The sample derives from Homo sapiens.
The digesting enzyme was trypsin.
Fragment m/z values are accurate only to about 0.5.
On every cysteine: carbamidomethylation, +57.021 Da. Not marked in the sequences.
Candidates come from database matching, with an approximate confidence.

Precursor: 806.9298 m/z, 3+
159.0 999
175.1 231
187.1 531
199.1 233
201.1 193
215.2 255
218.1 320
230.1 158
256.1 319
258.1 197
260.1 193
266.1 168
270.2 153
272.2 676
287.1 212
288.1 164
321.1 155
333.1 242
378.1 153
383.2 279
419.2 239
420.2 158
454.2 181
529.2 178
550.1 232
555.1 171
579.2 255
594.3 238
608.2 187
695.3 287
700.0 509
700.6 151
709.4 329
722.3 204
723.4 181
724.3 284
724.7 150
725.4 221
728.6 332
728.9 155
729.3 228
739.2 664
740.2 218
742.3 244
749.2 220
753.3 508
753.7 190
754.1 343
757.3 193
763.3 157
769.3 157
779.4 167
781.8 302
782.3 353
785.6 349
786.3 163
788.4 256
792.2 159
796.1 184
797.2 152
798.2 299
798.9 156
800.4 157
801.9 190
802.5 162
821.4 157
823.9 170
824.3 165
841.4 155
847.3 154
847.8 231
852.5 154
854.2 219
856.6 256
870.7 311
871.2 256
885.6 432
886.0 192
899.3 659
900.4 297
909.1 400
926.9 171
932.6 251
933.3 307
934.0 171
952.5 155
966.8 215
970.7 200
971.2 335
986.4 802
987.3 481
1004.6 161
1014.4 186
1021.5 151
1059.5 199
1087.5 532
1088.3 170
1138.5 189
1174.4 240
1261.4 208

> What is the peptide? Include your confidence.
GCCGDSGCCGSSSTSCCCFPR [firm]

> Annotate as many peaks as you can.
y1	175.1
b2	218.1
y2	272.2
b3	378.1
b5	550.1
y4	579.2
y5-17	722.3
y5	739.2
y5 13C	740.2
b8	854.2
y6	899.3
y6 13C	900.4
y7	986.4
y7 13C	987.3
y18^2	1021.5
y8	1087.5
y8 13C	1088.3
y9	1174.4
y10	1261.4

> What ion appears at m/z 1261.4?
The m/z 1261.4 peak is y10, meaning the last 10 residues (SSTSCCCFPR), charge 1+.

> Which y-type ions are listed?
y1, y2, y4, y5, y6, y7, y8, y9, y10 and y18.

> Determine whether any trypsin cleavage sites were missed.
The peptide contains none.